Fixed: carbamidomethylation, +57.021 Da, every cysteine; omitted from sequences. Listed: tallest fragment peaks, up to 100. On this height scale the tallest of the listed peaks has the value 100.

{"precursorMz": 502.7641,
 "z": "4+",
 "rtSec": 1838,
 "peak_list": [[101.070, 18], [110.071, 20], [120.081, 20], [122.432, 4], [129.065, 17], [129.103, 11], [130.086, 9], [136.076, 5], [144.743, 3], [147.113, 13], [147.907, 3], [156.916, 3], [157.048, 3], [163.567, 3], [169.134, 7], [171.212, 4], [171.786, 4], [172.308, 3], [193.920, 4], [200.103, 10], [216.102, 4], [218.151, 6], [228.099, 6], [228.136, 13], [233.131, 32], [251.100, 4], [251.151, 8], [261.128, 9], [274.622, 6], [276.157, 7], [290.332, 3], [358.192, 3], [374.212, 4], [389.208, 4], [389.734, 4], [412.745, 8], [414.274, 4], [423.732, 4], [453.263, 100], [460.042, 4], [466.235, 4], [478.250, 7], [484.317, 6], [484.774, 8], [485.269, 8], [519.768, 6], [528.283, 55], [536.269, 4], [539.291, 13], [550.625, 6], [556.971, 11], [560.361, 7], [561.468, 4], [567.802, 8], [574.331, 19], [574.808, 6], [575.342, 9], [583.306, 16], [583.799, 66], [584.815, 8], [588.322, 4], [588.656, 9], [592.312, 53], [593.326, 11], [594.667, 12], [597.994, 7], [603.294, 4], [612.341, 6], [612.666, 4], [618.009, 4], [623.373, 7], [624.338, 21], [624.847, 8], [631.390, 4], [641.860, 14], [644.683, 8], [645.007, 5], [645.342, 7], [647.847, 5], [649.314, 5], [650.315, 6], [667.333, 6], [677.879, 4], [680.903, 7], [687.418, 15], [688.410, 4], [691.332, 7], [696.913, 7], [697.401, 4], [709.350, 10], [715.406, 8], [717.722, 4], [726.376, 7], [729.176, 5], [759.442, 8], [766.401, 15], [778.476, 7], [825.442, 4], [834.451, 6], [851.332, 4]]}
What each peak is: {"y1 +K": 147.113, "y2 +E": 276.157, "y5 +AAR": 574.331, "y6 +L": 687.418, "y7 2+ +H": 412.745, "y9 2+ +GS": 484.774, "y10 2+ +S": 528.283, "y11 2+ +Q": 592.312, "y17 3+": 618.009, "b2 +[+42.0106]-NA": 228.099, "b4 +IH": 478.250, "b7 +TFV": 825.442, "y1-H2O": 129.103, "y1-NH3": 130.086, "y10-NH3 2+": 519.768, "y11-H2O 2+": 583.306, "y11-NH3 2+": 583.799, "b13-NH3 2+": 709.350, "a1": 129.065, "a2": 200.103, "immonium Q": 101.070, "immonium H": 110.071, "immonium F": 120.081}
Suggested sequence: [+42.0106]-NAIHTFVQSGSHLAAREK
ID confidence: 0.99
Other possibilities: n/a
Mods: acetylation on the N-terminus
Intensity explained: 40%
Organism: Homo sapiens

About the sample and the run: This one is from Homo sapiens. Protease used: trypsin. Fragmentation mode: HCD.